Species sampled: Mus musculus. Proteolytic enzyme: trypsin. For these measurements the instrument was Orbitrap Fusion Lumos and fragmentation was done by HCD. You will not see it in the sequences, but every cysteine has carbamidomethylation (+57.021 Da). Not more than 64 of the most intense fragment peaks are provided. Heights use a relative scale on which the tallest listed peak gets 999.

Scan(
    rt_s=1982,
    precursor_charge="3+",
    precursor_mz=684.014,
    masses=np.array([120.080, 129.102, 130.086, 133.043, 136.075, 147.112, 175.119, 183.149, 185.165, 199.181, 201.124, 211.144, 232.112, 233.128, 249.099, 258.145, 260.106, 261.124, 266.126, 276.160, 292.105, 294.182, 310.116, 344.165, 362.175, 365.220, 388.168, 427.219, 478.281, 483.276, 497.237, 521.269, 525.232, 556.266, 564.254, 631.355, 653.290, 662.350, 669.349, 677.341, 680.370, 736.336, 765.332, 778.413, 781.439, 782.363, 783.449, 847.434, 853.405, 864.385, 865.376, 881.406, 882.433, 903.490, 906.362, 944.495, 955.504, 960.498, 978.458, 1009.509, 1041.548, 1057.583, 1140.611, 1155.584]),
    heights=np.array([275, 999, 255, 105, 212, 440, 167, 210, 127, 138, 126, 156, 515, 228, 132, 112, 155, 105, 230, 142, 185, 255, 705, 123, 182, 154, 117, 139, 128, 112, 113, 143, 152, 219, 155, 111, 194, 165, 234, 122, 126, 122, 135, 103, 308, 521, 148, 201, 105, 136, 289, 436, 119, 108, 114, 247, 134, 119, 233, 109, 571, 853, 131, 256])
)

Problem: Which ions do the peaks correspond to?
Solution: y1-H2O (129.102); y9 (1041.548); a2 (232.112); y1 (147.112); b7 (881.406); y7 (781.439); imm(F) (120.080); y1-NH3 (130.086); y2 (294.182); y8 (944.495); imm(Y) (136.075); b5 (653.290); internal-PYT (362.175); b2 (260.106); internal-PYTMA (564.254); y3 (365.220); b4 (525.232); y9++ (521.269); y6 (680.370); b3 (388.168); a7 (853.405); a1 (133.043)

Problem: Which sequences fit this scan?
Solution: CVQHQEVKPYTMALAFK (prob. 99%)

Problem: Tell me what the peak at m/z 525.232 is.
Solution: At m/z 525.232 the ion is b4, which denotes the first 4 residues (CVQH), charge 1+.